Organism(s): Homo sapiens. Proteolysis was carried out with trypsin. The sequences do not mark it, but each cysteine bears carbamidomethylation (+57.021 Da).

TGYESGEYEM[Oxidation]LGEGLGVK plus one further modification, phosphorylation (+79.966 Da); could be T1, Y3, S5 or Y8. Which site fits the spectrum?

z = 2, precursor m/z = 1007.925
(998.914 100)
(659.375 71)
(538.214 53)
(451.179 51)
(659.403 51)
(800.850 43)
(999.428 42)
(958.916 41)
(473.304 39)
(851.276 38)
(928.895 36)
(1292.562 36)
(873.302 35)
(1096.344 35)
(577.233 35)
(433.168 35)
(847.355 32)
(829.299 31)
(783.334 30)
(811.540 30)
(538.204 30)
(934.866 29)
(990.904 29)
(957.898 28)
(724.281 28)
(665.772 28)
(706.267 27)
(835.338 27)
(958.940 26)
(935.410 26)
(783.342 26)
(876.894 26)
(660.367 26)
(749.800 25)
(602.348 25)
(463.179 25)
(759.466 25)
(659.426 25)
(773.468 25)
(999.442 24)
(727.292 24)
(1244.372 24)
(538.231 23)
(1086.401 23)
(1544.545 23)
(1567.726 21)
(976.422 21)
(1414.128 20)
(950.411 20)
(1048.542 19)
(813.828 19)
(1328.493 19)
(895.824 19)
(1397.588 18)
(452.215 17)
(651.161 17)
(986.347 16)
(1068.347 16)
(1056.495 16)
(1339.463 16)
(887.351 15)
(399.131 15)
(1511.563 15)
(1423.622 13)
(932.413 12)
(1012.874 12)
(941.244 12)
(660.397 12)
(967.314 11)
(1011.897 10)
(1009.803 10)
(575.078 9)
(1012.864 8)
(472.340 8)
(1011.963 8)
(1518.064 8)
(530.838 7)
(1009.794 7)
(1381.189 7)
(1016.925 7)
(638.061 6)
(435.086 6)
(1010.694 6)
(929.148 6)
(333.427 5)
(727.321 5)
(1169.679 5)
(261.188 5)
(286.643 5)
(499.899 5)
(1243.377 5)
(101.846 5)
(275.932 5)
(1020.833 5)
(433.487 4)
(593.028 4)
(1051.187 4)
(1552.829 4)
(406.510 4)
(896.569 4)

It is on Y8, making the peptide TGYESGEY[Phospho]EM[Oxidation]LGEGLGVK. b5 at 538.214 and b7 at 724.281: consistent with Y8, not with S5. Y8 fits b4 at 451.179, b5 at 538.214 and y15 2+ at 847.355; the alternative, Y3, fails to. The assignment to Y8 agrees with b4 at 451.179, b5 at 538.214 and y16 2+ at 928.895, while the assignment to T1 does not.

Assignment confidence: 0.99
Fragment assignments: 433.168 -> b4-H2O; 451.179 -> b4; 473.304 -> y5; 538.214 -> b5; 577.233 -> b6-H2O; 602.348 -> y6; 659.375 -> y7; 706.267 -> b7-H2O; 724.281 -> b7; 847.355 -> y15 2+; 928.895 -> y16 2+; 958.940 -> p-H3PO4 2+; 967.314 -> b8; 998.914 -> p-H2O 2+; 1048.542 -> y10; 1096.344 -> b9; 1243.377 -> b10